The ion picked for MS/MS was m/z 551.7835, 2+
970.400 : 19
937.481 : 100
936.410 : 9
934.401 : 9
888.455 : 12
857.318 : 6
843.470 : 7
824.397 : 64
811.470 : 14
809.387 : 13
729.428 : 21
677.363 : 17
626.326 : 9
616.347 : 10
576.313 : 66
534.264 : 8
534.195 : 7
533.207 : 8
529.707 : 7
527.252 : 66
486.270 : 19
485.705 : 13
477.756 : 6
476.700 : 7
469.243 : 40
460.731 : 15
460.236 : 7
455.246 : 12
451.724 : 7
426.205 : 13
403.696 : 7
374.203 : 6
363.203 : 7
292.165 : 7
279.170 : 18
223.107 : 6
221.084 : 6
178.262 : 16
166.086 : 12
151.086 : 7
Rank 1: KFSNVTM(ox)LF
Confidence in the match: almost certain
PTMs: oxidation on M7 | Backbone bonds with an ion: 6 of 8 | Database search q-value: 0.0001 | From protein: Guanylate cyclase soluble subunit alpha-1 (GUCY1A1, Q02108) | Position in protein: 476-484 | Taxon: Homo sapiens
Matched peaks: 166.086 y1; 279.170 y2; 363.203 b3; 403.696 b7-18^2; 426.205 y3; 460.236 b8-18^2; 460.731 b8-17^2; 469.243 b8^2; 527.252 y4; 576.313 b5; 626.326 y5; 677.363 b6; 809.387 y7-18; 824.397 b7; 937.481 b8

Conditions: This one is from Homo sapiens. Sample conditions: material: brain tumor tissue; clinical group: medulloblastoma; extract: HLA class I immunoprecipitation (W6/32). Prep note: protease digestion skipped. Precursors were fragmented using CID; instrument: Orbitrap Fusion Lumos.